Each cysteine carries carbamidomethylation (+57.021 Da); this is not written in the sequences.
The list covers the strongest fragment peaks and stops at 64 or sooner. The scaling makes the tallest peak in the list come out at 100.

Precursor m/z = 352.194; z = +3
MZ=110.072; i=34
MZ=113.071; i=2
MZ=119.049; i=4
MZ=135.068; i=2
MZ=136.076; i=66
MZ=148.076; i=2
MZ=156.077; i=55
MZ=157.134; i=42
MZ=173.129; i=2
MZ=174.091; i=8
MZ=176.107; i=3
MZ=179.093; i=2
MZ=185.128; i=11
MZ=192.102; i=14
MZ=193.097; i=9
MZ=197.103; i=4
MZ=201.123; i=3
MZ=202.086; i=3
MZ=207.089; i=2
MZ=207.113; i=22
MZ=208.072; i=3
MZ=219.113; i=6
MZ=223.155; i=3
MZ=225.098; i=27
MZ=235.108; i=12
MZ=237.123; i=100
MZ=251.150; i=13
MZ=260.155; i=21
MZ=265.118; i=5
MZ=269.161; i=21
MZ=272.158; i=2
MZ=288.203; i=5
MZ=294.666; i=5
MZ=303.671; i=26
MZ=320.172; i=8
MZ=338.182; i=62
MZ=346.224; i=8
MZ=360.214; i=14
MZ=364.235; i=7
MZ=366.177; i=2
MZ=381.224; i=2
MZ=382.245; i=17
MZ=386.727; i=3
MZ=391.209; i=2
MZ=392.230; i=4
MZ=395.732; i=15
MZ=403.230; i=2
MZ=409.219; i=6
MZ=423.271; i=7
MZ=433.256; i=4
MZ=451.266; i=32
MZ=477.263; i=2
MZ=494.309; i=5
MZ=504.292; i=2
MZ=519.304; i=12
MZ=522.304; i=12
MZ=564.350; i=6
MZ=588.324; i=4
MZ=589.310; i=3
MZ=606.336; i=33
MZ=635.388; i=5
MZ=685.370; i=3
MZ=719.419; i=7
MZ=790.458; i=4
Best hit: TYALSHLIH, probability 99%
Chemical formula: C49H75N13O13
Calculated monoisotopic mass: 1053.5607 Da
Stretches of unproven order: none
Interpreted peaks:
m/z 110.072: imm H
m/z 136.076: imm Y
m/z 156.077: y1
m/z 157.134: internal AL-CO
m/z 173.129: internal LS-CO
m/z 185.128: internal AL
m/z 197.103: internal SH-CO
m/z 201.123: internal LS
m/z 207.089: internal SH-H2O
m/z 207.113: internal YA-CO
m/z 225.098: internal SH
m/z 235.108: internal YA
m/z 237.123: a2
m/z 251.150: y2-H2O
m/z 260.155: y4++
m/z 265.118: b2
m/z 269.161: y2
m/z 272.158: internal ALS
m/z 294.666: y5-H2O++
m/z 303.671: y5++
m/z 320.172: internal LSH-H2O
m/z 338.182: internal LSH
m/z 360.214: y6++
m/z 364.235: y3-H2O
m/z 382.245: y3
m/z 386.727: y7-H2O++
m/z 395.732: y7++
m/z 409.219: internal ALSH
m/z 451.266: internal LSHL
m/z 477.263: y8++
m/z 519.304: y4
m/z 588.324: y5-H2O
m/z 606.336: y5
m/z 719.419: y6
m/z 790.458: y7

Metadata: Sample from Homo sapiens. Precursors were fragmented using HCD.